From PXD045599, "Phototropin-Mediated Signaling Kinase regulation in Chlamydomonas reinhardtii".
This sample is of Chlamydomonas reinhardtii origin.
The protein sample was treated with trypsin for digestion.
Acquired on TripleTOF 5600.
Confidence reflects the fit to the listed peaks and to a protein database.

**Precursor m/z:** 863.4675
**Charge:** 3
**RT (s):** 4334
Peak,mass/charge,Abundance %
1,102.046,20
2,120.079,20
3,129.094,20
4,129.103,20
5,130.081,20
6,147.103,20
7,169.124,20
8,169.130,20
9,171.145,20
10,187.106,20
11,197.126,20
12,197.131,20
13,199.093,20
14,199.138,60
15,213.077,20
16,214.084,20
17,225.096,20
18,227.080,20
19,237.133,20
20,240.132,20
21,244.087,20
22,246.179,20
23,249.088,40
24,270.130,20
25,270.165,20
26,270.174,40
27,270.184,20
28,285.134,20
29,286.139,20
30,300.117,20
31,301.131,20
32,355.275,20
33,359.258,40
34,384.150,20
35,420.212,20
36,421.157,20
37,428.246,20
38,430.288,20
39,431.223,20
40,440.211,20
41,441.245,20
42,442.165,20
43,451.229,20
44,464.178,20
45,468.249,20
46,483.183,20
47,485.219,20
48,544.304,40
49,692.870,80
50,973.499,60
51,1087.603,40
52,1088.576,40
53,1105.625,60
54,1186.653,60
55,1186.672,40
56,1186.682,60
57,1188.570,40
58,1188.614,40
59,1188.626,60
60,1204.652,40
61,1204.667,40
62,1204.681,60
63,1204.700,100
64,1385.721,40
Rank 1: VVAIGNIVHDSVPVSQDEANNAIVK
Reliability: tentative
Other possibilities: none
Precursor neutral mass: 2587.381 Da
Peak identities:
129.103	y1-18
246.179	y2
270.184	b3
544.304	b11-18(2+)
692.870	y13(2+)
973.499	y9
1087.603	b11-18
1088.576	b11-17
1186.653	b12-18
1188.570	y11
1204.667	b12